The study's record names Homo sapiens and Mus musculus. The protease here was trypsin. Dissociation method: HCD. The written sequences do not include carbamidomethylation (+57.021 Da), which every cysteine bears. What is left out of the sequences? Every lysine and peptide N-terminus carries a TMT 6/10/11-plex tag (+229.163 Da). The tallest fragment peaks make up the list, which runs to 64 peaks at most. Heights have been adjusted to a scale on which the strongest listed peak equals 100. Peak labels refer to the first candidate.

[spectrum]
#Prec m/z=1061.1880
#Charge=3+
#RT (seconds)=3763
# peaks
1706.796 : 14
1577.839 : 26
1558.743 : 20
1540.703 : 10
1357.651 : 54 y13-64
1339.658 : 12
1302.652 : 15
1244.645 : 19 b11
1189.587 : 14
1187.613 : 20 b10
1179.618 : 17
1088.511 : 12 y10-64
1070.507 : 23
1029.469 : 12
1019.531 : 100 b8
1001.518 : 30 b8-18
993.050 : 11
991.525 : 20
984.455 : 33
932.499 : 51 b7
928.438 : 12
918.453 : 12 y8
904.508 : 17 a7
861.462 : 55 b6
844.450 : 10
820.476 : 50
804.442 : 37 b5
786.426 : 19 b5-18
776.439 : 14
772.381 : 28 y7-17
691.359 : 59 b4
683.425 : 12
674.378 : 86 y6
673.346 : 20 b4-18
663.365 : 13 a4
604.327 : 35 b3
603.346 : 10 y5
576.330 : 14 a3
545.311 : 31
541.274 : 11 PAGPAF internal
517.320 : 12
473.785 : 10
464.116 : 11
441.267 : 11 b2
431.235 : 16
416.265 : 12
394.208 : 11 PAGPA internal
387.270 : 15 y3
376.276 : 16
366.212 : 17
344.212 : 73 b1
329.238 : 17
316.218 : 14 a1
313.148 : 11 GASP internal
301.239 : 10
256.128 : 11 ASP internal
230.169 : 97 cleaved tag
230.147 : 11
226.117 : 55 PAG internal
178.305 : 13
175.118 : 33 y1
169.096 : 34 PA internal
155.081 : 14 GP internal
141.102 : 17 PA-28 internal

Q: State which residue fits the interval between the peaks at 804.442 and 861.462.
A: Observed 57.020, residue mass 57.021, matched to glycine (G).

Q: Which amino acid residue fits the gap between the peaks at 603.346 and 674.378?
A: The gap comes to 71.032. The residue that fits is alanine (A), residue mass 71.037.

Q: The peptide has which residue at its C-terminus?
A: Arginine (R)

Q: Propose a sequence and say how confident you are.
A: NPYSLGASPAGPAFGGSPATSM[Oxidation]EDASEVIR (confidence 90%)

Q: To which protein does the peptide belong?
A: Kinesin-like protein KIF21B (Kif21b, Q9QXL1, Mus musculus), residues 514 to 543.

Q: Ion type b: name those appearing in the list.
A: b1, b2, b3, b4, b5, b6, b7, b8, b10 and b11.